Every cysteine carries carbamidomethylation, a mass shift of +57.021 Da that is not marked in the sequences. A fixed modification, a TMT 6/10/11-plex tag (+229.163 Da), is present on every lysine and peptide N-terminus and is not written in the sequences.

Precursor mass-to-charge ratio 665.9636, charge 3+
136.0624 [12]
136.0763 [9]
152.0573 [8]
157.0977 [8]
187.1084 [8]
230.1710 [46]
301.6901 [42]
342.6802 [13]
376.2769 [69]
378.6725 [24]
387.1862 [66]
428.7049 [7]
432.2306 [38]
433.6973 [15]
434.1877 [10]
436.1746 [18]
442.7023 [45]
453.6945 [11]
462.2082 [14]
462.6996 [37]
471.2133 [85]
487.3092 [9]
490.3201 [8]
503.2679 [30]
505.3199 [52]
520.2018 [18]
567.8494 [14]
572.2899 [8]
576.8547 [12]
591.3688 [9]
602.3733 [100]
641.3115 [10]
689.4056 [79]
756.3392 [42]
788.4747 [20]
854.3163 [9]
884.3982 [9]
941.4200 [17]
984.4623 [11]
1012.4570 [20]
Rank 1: SDAS(+79.97)S(+79.97)DQGAVSPEK (99%)
Modified residues: phosphorylation on S4 and phosphorylation on S5
Mass error: +2.4 ppm
Backbone bonds with an ion: 7 of 13
Precursor neutral mass: 1994.869 Da
Annotated peaks: 187.1084 is internal VS, 230.1710 is whole tag, 301.6901 is y(3)^2, 376.2769 is y(1), 432.2306 is b(2), 487.3092 is y(2)-H2O, 503.2679 is b(3), 505.3199 is y(2), 572.2899 is b(4)-H3PO4, 602.3733 is y(3), 689.4056 is y(4), 788.4747 is y(5), 854.3163 is b(6)-H3PO4

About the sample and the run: Biological source: Mus musculus. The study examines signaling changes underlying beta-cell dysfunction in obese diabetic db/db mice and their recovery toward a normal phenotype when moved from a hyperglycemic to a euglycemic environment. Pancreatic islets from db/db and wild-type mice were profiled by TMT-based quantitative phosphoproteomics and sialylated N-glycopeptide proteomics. Sample details: strain: C57BL/6J; material: pancreatic islets.